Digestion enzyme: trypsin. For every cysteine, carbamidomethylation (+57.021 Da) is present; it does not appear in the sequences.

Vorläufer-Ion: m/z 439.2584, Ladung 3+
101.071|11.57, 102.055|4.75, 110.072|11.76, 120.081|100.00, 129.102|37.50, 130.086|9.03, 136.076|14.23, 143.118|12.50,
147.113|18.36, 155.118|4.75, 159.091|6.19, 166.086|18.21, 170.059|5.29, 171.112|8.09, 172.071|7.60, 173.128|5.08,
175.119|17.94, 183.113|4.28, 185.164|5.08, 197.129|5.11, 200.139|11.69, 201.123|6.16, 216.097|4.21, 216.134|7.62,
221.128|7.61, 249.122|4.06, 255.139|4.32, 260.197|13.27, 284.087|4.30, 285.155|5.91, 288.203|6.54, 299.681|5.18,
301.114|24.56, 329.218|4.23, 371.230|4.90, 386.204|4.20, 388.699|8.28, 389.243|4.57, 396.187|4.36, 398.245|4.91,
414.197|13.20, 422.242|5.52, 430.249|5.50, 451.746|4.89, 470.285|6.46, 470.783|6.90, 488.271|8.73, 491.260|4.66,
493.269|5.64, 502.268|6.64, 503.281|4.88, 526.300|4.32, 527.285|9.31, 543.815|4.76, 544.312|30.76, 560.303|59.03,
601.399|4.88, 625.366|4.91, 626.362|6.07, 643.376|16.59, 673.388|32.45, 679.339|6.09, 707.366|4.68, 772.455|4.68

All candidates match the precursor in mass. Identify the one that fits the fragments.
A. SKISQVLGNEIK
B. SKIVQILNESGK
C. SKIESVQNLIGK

SKISQVLGNEIK, choice A.

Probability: 0.99
Annotation: imm Q = 101.07, imm E = 102.06, y1-H2O = 129.10, y1-NH3 = 130.09, y1 = 147.11, b2 = 216.13, y2 = 260.20, int(LGN) = 285.16, int(GNE) = 301.11, b3 = 329.22, y3-H2O = 371.23, y3 = 389.24, int(LGNE) = 414.20, y4 = 503.28, b5-H2O = 526.30, b5-NH3 = 527.29, b5 = 544.31, y5 = 560.30, b6-H2O = 625.37, b6 = 643.38, y6 = 673.39, y7 = 772.46